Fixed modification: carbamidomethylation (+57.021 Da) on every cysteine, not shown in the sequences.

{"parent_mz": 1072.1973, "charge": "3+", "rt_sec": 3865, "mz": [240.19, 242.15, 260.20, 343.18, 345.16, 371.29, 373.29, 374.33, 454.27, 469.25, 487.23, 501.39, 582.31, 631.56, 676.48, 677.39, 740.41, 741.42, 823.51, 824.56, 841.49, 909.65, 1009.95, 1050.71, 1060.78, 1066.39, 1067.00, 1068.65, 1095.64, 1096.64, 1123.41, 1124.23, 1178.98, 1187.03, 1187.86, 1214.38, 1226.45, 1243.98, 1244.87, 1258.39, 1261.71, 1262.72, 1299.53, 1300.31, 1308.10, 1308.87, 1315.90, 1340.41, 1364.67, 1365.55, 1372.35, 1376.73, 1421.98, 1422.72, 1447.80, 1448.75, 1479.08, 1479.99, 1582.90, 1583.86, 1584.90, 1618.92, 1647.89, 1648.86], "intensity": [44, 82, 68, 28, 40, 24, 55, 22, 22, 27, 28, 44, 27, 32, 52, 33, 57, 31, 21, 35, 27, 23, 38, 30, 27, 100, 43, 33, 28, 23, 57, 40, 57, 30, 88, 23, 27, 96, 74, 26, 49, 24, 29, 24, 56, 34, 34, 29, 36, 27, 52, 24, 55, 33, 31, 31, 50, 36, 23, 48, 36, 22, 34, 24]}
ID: EKNDLQLQVQAEAEGLADAEERCDQLIK with an M+1 precursor, probability 65% / EKNDLQLQVQ[Deamidated]AEAEGLADAEERCDQLIK, probability 10% / something else, probability 25%
Identified fragments, assuming the first: {"240.19": "b2-H2O+", "242.15": "y2-H2O+", "260.20": "y2+", "373.29": "y3+", "469.25": "b4-H2O+", "487.23": "b4+", "501.39": "y4+", "582.31": "b5-H2O+", "631.56": "y10++", "823.51": "b7-H2O+ or y22-H2O+++", "841.49": "b7+", "909.65": "y16++", "1009.95": "y18++", "1050.71": "b9-H2O+", "1068.65": "b9+", "1123.41": "y20++", "1187.03": "y21++", "1243.98": "y22++", "1261.71": "y10+", "1262.72": "y10+ iso1", "1299.53": "b23++", "1308.10": "y23++", "1364.67": "y24++", "1376.73": "y11+", "1421.98": "y25++", "1447.80": "y12+", "1448.75": "y12+ iso1", "1479.08": "y26++"}

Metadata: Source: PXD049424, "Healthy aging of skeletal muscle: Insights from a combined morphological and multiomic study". Material from Homo sapiens was analysed. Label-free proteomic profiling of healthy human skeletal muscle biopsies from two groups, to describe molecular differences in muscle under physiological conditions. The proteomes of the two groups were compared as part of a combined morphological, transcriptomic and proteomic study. Sample conditions: material: skeletal muscle biopsy; clinical group: healthy (no neuromuscular disorder); extract: whole tissue protein lysate, tryptic digest. The protease here was trypsin. Instrument: Orbitrap Fusion Lumos; fragmentation: HCD. Low-resolution MS/MS; allow 0.5 m/z on fragment masses.